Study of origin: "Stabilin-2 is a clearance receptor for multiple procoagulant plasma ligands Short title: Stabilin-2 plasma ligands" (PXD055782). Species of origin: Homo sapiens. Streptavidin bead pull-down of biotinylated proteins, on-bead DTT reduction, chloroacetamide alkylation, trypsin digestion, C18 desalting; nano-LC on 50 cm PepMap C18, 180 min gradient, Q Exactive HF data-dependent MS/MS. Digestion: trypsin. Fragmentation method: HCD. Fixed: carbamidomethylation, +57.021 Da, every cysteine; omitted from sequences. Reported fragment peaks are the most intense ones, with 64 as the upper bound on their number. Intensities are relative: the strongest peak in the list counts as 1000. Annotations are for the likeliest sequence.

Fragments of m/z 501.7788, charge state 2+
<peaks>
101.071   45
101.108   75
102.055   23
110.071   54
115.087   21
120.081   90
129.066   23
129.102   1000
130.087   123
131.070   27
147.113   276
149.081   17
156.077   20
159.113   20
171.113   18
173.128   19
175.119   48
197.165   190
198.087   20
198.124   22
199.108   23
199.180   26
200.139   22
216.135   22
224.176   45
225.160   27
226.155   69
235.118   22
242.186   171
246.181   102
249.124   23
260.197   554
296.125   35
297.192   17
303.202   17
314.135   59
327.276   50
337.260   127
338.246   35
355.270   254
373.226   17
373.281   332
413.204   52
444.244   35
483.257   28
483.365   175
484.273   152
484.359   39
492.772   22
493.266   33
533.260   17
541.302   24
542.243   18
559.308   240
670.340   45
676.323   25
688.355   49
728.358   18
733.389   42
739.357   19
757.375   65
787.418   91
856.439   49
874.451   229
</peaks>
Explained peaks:
147.113  y1 +K
246.181  y2 +V
559.308  y5 +PSE
688.355  y6 +E
787.418  y7 +V
874.451  y8 +S
216.135  b2 +KS
444.244  b4 +VE
541.302  b5 +P
757.375  b7 +SE
856.439  b8 +V
129.102  y1-H2O
130.087  y1-NH3
670.340  y6-H2O
198.124  b2-H2O
199.108  b2-NH3
297.192  b3-H2O
739.357  b7-H2O
101.108  a1
492.772  p-H2O++
493.266  p-NH3++
296.125  internal EPS-H2O
314.135  internal EPS
413.204  internal SVEP
102.055  Imm-E
Top hit: KSVEPSEVK (0.99)
Chemical formula: C43H75N11O16
Calculated monoisotopic mass: 1001.5393 Da
Error: +3.7 ppm
Explained intensity: 48%
Species: Homo sapiens
Measured neutral mass: 1001.543 Da
Stretches of unproven order: S6-E7